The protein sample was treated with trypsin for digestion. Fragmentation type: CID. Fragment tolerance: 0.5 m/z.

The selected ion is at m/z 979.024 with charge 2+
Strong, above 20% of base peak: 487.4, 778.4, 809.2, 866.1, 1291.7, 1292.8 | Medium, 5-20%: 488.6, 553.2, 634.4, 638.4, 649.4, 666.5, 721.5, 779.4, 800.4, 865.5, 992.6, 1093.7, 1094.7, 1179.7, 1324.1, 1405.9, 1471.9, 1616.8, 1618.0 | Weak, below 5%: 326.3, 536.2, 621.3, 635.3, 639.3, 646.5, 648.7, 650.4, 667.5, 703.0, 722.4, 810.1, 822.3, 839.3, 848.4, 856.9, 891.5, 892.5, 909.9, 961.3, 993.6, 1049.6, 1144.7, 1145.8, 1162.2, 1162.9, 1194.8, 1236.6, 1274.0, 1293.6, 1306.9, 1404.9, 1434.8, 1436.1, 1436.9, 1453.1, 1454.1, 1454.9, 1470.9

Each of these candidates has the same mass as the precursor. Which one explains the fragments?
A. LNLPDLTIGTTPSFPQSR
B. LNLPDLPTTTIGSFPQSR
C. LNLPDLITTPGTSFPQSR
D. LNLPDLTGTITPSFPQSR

B, peptide LNLPDLPTTTIGSFPQSR. Matched b and y ions: 15 for A, 21 for B, 18 for C and 15 for D.

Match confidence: almost certain
Explained peaks: 487.4 is y4 | 634.4 is y5 | 635.3 is y5 iso1 | 638.4 is a6 | 646.5 is y12^2 | 649.4 is b6-NH3 | 650.4 is b6-NH3 iso1 | 666.5 is b6 | 667.5 is b6 iso1 | 703.0 is y13^2 | 721.5 is y6 | 722.4 is y6 iso1 | 778.4 is y7 | 779.4 is y7 iso1 | 809.2 is y15^2 | 865.5 is y16^2 | 891.5 is y8 | 992.6 is y9 | 993.6 is y9 iso1 | 1049.6 is b10-NH3 | 1093.7 is y10 | 1094.7 is y10 iso1 | 1179.7 is b11 | 1194.8 is y11 | 1236.6 is b12 | 1291.7 is y12 | 1292.8 is y12 iso1 | 1306.9 is b13-NH3 | 1404.9 is y13 | 1470.9 is b14 | 1616.8 is y15